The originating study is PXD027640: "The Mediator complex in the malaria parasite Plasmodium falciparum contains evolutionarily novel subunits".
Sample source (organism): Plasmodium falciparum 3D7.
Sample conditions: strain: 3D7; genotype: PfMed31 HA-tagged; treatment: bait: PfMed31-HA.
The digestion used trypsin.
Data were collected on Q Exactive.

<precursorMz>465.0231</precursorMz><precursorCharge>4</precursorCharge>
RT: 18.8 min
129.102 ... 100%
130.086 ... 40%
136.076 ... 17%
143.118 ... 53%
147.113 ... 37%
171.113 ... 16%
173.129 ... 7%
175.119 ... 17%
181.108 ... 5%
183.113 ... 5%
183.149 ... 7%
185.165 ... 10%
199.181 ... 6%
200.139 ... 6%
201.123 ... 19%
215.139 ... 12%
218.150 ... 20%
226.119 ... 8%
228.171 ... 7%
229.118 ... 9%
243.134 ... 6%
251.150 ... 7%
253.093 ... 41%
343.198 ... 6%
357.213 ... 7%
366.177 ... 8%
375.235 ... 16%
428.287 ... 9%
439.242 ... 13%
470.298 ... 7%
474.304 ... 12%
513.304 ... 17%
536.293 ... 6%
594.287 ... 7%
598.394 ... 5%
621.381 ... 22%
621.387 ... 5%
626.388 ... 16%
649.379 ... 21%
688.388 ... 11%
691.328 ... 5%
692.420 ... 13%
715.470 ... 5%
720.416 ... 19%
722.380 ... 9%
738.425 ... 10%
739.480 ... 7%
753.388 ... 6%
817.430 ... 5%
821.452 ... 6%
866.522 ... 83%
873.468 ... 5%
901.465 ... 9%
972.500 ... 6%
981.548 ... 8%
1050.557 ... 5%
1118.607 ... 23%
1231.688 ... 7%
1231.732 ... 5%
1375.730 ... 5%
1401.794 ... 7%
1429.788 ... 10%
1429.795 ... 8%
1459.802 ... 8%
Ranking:
- GLVKDIIHDPGRGAPLAK [95%]
Modifications: none | Calculated mass: 1856.0632 Da | Mass error: +0.0 ppm | Matched intensity: 66% | Backbone bonds with an ion: 10 of 17 | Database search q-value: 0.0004 | From protein: 60S ribosomal protein L2 (PF3D7_0516900, Q8I3T9) | Position in protein: 43-60 | Precursor neutral mass: 1856.063 Da
Ions assigned:
129.102 ... 100% (y_1-18)
130.086 ... 40% (y_1-17)
136.076 ... 17% (unassigned)
143.118 ... 53% (a_2)
147.113 ... 37% (y_1)
171.113 ... 16% (b_2)
173.129 ... 7% (unassigned)
175.119 ... 17% (unassigned)
181.108 ... 5% (unassigned)
183.113 ... 5% (unassigned)
183.149 ... 7% (unassigned)
185.165 ... 10% (unassigned)
199.181 ... 6% (unassigned)
200.139 ... 6% (y_2-18)
201.123 ... 19% (y_2-17)
215.139 ... 12% (unassigned)
218.150 ... 20% (y_2)
226.119 ... 8% (internal-GAP)
228.171 ... 7% (internal-VK)
229.118 ... 9% (internal-DI)
243.134 ... 6% (unassigned)
251.150 ... 7% (internal-IH)
253.093 ... 41% (internal-HD)
343.198 ... 6% (internal-VKD)
357.213 ... 7% (internal-KDI)
366.177 ... 8% (internal-IHD)
375.235 ... 16% (unassigned)
428.287 ... 9% (y_4)
439.242 ... 13% (internal-PGRGA)
470.298 ... 7% (internal-KDII)
474.304 ... 12% (unassigned)
513.304 ... 17% (b_5)
536.293 ... 6% (b_10-17^2)
594.287 ... 7% (unassigned)
598.394 ... 5% (a_6)
621.381 ... 22% (unassigned)
621.387 ... 5% (unassigned)
626.388 ... 16% (b_6)
649.379 ... 21% (unassigned)
688.388 ... 11% (unassigned)
691.328 ... 5% (unassigned)
692.420 ... 13% (unassigned)
715.470 ... 5% (unassigned)
720.416 ... 19% (unassigned)
722.380 ... 9% (unassigned)
738.425 ... 10% (unassigned)
739.480 ... 7% (unassigned)
753.388 ... 6% (unassigned)
817.430 ... 5% (unassigned)
821.452 ... 6% (unassigned)
866.522 ... 83% (y_9)
873.468 ... 5% (unassigned)
901.465 ... 9% (unassigned)
972.500 ... 6% (unassigned)
981.548 ... 8% (y_10)
1050.557 ... 5% (unassigned)
1118.607 ... 23% (y_11)
1231.688 ... 7% (y_12)
1231.732 ... 5% (unassigned)
1375.730 ... 5% (unassigned)
1401.794 ... 7% (a_14)
1429.788 ... 10% (b_14)
1429.795 ... 8% (unassigned)
1459.802 ... 8% (y_14)